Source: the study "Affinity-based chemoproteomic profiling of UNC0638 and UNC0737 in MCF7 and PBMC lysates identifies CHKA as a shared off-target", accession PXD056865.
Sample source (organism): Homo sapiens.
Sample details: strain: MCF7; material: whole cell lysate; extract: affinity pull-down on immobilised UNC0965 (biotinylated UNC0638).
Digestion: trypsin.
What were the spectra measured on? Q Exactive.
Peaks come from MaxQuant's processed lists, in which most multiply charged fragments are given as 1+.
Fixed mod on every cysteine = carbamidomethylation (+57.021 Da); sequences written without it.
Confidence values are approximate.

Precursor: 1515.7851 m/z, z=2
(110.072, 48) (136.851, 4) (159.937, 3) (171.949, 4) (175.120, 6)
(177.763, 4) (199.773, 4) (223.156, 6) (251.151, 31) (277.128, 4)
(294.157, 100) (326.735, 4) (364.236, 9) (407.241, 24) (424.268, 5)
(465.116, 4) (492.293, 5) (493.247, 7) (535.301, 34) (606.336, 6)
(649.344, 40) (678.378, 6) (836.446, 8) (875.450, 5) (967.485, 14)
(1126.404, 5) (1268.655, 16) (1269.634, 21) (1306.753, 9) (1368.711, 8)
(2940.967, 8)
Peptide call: (+43.01)-LHIQNPSFSQINQLVSTIMSASTTTLR (0.35)
Neutral mass: 3029.556 Da
Annotated peaks: 110.07 is imm(H); 175.12 is y1; 223.16 is internal-HI-CO; 251.15 is internal-HI; 294.16 is b2; 407.24 is b3; 535.30 is b4; 649.34 is b5; 678.38 is y6; 836.45 is y8; 967.49 is y9; 1268.66 is y12